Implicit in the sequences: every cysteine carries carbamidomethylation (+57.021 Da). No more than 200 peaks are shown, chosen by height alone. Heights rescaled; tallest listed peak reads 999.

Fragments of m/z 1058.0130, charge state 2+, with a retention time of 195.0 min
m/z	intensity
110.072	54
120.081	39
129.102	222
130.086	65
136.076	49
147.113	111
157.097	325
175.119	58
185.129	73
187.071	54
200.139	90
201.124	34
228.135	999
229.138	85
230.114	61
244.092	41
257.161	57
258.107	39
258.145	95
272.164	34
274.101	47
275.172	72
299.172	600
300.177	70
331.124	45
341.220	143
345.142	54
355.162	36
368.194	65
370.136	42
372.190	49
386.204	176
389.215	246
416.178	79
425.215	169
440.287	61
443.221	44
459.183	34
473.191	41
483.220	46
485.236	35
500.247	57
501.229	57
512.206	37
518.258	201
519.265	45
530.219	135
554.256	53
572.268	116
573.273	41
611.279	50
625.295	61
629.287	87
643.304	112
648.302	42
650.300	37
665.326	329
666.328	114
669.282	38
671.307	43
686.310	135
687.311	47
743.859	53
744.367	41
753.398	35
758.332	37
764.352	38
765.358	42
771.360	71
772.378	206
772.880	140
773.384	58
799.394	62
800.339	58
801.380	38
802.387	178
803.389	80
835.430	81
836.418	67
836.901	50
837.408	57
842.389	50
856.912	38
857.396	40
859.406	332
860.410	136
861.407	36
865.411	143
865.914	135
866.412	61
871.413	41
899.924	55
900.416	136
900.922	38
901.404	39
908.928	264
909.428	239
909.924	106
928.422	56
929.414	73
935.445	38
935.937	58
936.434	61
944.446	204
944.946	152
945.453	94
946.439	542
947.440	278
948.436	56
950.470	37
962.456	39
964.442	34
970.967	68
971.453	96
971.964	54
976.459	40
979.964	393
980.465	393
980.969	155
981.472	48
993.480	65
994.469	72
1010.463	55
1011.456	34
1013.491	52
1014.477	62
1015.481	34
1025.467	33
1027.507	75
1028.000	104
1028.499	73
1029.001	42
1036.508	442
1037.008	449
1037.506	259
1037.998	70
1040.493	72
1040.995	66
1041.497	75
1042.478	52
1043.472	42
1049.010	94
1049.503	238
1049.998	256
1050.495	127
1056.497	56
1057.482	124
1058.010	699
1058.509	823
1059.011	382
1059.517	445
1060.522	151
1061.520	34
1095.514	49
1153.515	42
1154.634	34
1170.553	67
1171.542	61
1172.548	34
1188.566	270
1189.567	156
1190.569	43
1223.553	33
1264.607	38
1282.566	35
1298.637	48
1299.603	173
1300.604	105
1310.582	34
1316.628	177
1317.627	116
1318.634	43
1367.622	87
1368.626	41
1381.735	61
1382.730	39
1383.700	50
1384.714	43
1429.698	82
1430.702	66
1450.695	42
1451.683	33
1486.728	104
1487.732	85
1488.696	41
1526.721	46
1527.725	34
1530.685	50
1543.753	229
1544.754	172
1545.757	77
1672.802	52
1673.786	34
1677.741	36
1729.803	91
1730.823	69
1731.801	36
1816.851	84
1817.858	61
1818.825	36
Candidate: (carb)-LAASGEGGLQELSGHFENQK
Confidence: 99%
Calculated mass: 2114.0029 Da
Share of listed intensity explained: 74%
Cleavages seen: 18 of 19
Protein match: Drebrin (DBN1, Q16643)
Residues: 43-62
Peak assignments:
110.072 imm(H)
120.081 imm(F)
129.102 a1+
130.086 y1-NH3+
147.113 y1+
157.097 b1+
187.071 int. GE
200.139 a2+
201.124 int. LS
228.135 b2+
229.138 b2+ 13C
230.114 int. AAS
244.092 int. EN
257.161 y2-H2O+
258.107 int. QE
258.145 y2-NH3+
274.101 int. SGE
275.172 y2+
299.172 b3+
300.177 b3+ 13C
331.124 int. SGEG
345.142 int. ASGE
368.194 b4-H2O+
372.190 y3-NH3+
386.204 b4+
389.215 y3+
425.215 b5-H2O+
443.221 b5+
500.247 y4-H2O+
501.229 y4-NH3+
518.258 y4+
519.265 y4+ 13C
554.256 b6-H2O+
572.268 b6+
573.273 b6+ 13C
611.279 b7-H2O+
629.287 b7+
648.302 y5-NH3+
650.300 y11-NH3++
665.326 y5+
666.328 y5+ 13C
686.310 b8+
687.311 b8+ 13C
772.378 y14++
772.880 y14++ 13C
773.384 y14++ 13C2
799.394 b9+
802.387 y6+
803.389 y6+ 13C
836.901 y15++
837.408 y15++ 13C
859.406 y7+
860.410 y7+ 13C
861.407 y7+ 13C2
865.411 y16++
865.914 y16++ 13C
866.412 y16++ 13C2
899.924 y17-H2O++
900.416 y17-NH3++
900.922 y17-NH3++ 13C
908.928 y17++
909.428 y17++ 13C
909.924 y17++ 13C2
928.422 y8-H2O+
929.414 y8-NH3+
935.445 y18-H2O++
935.937 y18-NH3++
936.434 y18-NH3++ 13C
944.446 y18++
944.946 y18++ 13C
945.453 y18++ 13C2
946.439 y8+
947.440 y8+ 13C
948.436 y8+ 13C2
970.967 y19-H2O++
971.453 y19-NH3++
979.964 y19++
980.465 y19++ 13C
980.969 y19++ 13C2
981.472 y19++ 13C3
1049.010 precursor-H2O++
1049.503 precursor-NH3++
1049.998 precursor-NH3++ 13C
1050.495 precursor-NH3++ 13C2
1058.010 precursor++
1058.509 precursor++ 13C
1059.011 precursor++ 13C2
1059.517 precursor++ 13C3
1170.553 y10-H2O+
1171.542 y10-NH3+
1172.548 y10-NH3+ 13C
1188.566 y10+
1189.567 y10+ 13C
1190.569 y10+ 13C2
1299.603 y11-NH3+
1300.604 y11-NH3+ 13C
1316.628 y11+
1317.627 y11+ 13C
1318.634 y11+ 13C2
1429.698 y12+
1430.702 y12+ 13C
1450.695 b15+
1486.728 y13+
1487.732 y13+ 13C
1526.721 y14-NH3+
1527.725 y14-NH3+ 13C
1543.753 y14+
1544.754 y14+ 13C
1545.757 y14+ 13C2
1672.802 y15+
1729.803 y16+
1816.851 y17+
1817.858 y17+ 13C

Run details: Sample organism: Homo sapiens. Sample details: material: cell line; strain: KURAMOCHI. The protease used was trypsin. Fragmentation was carried out by HCD.